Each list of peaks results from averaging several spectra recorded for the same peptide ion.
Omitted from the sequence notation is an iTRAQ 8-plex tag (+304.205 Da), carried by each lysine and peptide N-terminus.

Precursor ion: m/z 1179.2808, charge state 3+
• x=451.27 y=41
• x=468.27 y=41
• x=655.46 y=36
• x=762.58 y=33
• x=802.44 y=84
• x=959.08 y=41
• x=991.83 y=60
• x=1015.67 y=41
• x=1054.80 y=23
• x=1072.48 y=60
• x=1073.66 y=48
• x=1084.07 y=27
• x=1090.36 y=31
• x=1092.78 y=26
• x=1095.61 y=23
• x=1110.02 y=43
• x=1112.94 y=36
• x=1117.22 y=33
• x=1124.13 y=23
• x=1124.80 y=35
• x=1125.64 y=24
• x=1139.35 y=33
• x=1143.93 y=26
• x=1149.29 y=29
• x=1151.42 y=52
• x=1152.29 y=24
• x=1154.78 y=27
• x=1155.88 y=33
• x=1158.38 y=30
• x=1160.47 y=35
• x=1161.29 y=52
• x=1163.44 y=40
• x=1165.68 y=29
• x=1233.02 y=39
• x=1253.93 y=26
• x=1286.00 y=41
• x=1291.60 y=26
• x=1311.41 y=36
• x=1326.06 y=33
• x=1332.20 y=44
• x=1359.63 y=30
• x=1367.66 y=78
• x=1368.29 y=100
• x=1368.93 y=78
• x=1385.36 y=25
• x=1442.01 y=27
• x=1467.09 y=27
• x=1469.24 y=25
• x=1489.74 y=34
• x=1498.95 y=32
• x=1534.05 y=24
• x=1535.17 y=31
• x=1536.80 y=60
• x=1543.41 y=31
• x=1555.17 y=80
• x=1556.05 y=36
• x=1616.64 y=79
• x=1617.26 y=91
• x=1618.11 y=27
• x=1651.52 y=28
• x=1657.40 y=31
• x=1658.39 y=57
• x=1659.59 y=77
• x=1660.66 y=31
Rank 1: YPLDLFEEGSVTNM[Oxidation]FTSIVGNVFGFK, 90%
Modified residues: oxidation on M14; Elemental formula: C150[13C]14H247N35[15N]2O47S; Calculated mass: 3534.8206 Da; Backbone bonds with an ion: 9 of 25; Source protein: Ribulose bisphosphate carboxylase large chain (rbcL, O03042); Protein positions: 103-128
Matched peaks: y1+ (451.27); b1+ (468.27); y3+ (655.46); y4+ (802.44); b14++ (959.08); y15++ (991.83); y6+ (1015.67); y7+ (1072.48); y7+ 13C (1073.66); y18++ (1112.94); b22++ (1367.66); y25++ (1535.17); b25++ (1543.41)

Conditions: Sample organism: Arabidopsis thaliana. The data were collected using CID fragmentation. MS2 resolution: low (0.5 m/z tolerance).